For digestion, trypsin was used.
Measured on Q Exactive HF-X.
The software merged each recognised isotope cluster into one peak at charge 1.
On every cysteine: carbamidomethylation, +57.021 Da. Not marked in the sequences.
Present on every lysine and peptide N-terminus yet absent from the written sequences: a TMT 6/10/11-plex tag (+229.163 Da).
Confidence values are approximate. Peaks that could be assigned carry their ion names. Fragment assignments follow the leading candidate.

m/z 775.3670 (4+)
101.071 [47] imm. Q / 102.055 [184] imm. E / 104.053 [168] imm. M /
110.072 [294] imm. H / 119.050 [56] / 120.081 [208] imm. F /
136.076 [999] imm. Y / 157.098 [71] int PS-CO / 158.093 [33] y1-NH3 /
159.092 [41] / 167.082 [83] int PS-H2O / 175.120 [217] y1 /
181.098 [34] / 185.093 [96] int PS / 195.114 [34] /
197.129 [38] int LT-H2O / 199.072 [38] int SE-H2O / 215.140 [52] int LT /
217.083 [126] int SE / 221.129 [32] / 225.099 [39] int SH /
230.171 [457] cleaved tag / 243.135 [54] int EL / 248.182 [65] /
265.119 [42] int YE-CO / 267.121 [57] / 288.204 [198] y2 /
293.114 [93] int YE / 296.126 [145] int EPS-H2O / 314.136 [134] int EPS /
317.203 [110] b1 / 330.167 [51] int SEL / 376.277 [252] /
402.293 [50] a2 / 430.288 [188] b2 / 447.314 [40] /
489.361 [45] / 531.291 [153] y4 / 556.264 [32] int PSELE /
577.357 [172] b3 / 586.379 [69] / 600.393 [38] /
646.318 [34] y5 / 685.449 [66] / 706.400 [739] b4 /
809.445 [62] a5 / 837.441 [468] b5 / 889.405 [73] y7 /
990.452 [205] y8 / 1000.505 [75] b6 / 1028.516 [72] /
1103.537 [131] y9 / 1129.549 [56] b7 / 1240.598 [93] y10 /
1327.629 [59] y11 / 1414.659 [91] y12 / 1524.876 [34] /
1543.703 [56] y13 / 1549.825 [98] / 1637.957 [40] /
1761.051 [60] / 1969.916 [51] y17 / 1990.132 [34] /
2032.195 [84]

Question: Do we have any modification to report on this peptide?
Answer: The answer is no.

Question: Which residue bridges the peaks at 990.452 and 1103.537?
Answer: They sit 113.085 apart, and that matches leucine or isoleucine (L/I) (residue mass 113.084).

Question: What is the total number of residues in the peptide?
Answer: 24 residues long.

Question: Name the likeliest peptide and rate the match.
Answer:
#1 SIFEMYEPSELESSHLTDQDNEIR, probability 99%